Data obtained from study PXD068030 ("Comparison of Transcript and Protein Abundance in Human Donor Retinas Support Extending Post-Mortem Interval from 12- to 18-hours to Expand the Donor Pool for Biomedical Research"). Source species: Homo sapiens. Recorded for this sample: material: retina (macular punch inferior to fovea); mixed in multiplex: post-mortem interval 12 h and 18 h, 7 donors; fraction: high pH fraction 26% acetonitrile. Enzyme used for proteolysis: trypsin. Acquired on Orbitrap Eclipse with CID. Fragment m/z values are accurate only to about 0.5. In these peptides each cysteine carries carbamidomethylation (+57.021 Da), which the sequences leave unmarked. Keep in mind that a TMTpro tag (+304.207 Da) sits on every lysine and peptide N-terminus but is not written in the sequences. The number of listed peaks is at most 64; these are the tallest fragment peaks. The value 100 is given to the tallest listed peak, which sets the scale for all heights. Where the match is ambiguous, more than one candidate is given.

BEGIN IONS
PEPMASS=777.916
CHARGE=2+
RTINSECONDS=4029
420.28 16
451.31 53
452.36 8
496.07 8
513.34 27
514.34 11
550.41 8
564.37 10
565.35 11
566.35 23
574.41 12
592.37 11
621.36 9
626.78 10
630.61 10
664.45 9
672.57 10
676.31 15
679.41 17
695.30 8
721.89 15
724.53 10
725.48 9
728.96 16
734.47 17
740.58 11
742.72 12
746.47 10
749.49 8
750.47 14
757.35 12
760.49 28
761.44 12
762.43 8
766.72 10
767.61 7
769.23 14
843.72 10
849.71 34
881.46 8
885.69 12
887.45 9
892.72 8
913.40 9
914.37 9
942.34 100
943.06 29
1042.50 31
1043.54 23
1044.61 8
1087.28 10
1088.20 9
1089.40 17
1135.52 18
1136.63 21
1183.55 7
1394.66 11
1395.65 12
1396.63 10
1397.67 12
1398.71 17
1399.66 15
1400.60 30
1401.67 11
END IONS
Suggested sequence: DFGAAFEPLQR
Confidence in the match: highly likely
Modified residues: only the fixed ones | Calculated monoisotopic mass: 1553.8163 Da | Matched intensity: 18% | From protein: Nesprin-3 (SYNE3, Q6ZMZ3) | Residues: 552-562 | Taxon: Homo sapiens
Ion assignments: b1 at 420.28, y4-NH3 at 496.07, y4 at 513.34, y4 M+1 at 514.34, b2-NH3 at 550.41, b4 at 695.30, b5-NH3 at 749.49, parent-H2O 2+ at 769.23, b6 at 913.40, b7 at 1042.50, b7 M+1 at 1043.54, y10 at 1135.52